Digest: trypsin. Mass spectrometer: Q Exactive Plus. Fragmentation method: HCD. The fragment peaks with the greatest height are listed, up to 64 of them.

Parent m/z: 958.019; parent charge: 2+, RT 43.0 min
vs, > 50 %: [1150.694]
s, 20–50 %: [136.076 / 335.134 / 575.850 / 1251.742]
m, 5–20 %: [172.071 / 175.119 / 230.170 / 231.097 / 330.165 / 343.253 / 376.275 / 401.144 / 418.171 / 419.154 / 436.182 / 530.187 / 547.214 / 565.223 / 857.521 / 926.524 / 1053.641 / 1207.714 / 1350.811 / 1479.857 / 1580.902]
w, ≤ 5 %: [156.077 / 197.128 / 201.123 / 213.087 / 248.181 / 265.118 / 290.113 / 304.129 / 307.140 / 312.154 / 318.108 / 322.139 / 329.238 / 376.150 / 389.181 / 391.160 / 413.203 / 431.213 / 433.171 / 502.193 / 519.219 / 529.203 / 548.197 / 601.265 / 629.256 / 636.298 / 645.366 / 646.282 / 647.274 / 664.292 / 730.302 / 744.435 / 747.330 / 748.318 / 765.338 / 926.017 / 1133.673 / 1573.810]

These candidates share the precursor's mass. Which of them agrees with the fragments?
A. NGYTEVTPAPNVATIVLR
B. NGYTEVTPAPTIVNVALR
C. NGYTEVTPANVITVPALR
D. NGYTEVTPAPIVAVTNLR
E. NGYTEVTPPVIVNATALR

E = NGYTEVTPPVIVNATALR.

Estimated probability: 0.99
Peak assignments: 175.119 = y1, 645.366 = y6, 744.435 = y7, 857.521 = y8, 1053.641 = y10, 1150.694 = y11, 575.850 = y11^2+, 1251.742 = y12, 1350.811 = y13, 1479.857 = y14, 1580.902 = y15, 172.071 = b2, 335.134 = b3, 436.182 = b4, 565.223 = b5, 664.292 = b6, 765.338 = b7, 1133.673 = y11-17, 318.108 = b3-17, 418.171 = b4-18, 419.154 = b4-17, 547.214 = b5-18, 548.197 = b5-17, 646.282 = b6-18, 747.330 = b7-18, 748.318 = b7-17, 307.140 = a3, 636.298 = a6, 197.128 = internal-PV, 201.123 = internal-VT, 213.087 = internal-TE-18, 231.097 = internal-TE, 265.118 = internal-YT, 304.129 = internal-GYT-18, 312.154 = internal-TEV-18, 322.139 = internal-GYT, 330.165 = internal-TEV, 431.213 = internal-TEVT, 136.076 = imm. Y